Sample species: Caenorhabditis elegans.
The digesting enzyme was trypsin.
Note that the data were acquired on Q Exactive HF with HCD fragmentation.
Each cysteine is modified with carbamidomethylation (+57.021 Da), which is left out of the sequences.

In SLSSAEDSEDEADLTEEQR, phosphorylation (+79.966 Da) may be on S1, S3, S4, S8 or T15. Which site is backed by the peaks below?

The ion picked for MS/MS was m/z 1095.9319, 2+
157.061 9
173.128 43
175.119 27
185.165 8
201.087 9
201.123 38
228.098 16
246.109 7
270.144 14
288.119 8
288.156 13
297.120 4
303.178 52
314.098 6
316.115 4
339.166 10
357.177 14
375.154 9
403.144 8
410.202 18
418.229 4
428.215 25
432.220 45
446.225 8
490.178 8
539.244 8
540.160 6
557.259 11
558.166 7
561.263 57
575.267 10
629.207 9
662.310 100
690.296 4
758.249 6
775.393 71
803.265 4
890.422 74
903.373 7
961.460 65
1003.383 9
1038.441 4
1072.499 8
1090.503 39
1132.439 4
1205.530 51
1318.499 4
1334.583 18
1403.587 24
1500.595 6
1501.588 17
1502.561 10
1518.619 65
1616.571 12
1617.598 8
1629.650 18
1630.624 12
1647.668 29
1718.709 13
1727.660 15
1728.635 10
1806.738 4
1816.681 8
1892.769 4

The observation of b5 at 446.225, b6 at 575.267 and y15 at 1816.681 is consistent with S8 and inconsistent with S4. There is a fit between b3 at 288.156, b5 at 446.225 and b6 at 575.267 and S8, and none between b3 at 288.156, b5 at 446.225 and b6 at 575.267 and S3. b2 at 201.123, b3 at 288.156 and b6 at 575.267: consistent with S8, not with S1. site: S8 | peptide: SLSSAEDS[Phospho]EDEADLTEEQR.

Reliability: 99%
Explained peaks:
173.128  a2
175.119  y1
201.087  int. AE
201.123  b2
228.098  int. SSA-H2O
246.109  int. SSA
270.144  b3-H2O
288.119  int. SAE
288.156  b3
303.178  y2
316.115  int. AED
357.177  b4-H2O
375.154  int. SSAE
403.144  int. SAED
418.229  a5
428.215  b5-H2O
432.220  y3
446.225  b5
557.259  b6-H2O
561.263  y4
575.267  b6
662.310  y5
690.296  b7
775.393  y6
890.422  y7
903.373  y16-H3PO4++
961.460  y8
1003.383  b10-H3PO4
1072.499  y9-H2O
1090.503  y9
1132.439  b11-H3PO4
1205.530  y10
1318.499  b13-H3PO4
1334.583  y11
1403.587  y12-H3PO4
1518.619  y13-H3PO4
1647.668  y14-H3PO4
1718.709  y15-H3PO4
1816.681  y15
1892.769  y17-H3PO4